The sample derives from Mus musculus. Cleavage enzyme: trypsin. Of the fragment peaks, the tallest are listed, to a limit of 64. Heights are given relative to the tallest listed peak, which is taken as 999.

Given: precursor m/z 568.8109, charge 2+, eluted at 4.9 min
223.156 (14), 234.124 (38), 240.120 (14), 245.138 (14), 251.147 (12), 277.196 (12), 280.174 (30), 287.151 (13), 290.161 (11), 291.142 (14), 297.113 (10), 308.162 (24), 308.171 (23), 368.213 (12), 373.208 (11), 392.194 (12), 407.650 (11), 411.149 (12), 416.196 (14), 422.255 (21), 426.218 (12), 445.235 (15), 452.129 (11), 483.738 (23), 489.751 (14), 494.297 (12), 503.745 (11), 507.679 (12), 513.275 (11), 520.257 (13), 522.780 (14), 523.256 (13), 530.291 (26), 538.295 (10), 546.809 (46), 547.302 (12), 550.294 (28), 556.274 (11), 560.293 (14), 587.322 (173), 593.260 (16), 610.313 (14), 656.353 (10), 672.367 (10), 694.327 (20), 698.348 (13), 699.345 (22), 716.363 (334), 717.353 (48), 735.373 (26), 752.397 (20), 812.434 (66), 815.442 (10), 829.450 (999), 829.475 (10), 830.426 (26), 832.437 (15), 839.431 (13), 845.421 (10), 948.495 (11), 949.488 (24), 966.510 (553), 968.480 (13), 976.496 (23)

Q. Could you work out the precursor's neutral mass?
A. M = (m/z − 1.00728) × 2 = 1135.607 Da.

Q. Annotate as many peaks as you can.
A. {"y5": 587.322, "y6 +E": 716.363, "y7 +L": 829.450, "y8 +H": 966.510, "b2 +[Carbamidomethyl]-LH": 308.171, "b4 +LE": 550.294, "b6 +GQ": 735.373, "y4-NH3": 513.275, "y6-H2O": 698.348, "y6-NH3": 699.345, "y7-NH3": 812.434, "y8-H2O": 948.495, "y8-NH3": 949.488, "b2-H2O": 290.161, "b6-H2O": 717.353, "b7-H2O": 845.421, "a2": 280.174, "precursor-NH3++": 560.293, "internal-HL-CO": 223.156, "internal-HL": 251.147}

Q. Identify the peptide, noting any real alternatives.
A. [Carbamidomethyl]-LHLEGQQVR
Match confidence: good, 85%

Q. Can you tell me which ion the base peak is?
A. The m/z 829.450 peak is y7, meaning the last 7 residues (LEGQQVR), charge 1+.

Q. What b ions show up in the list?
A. b2, b4 and b6.

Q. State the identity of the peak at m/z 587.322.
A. m/z 587.322 is due to y5, that is, the last 5 residues (GQQVR), charge 1+.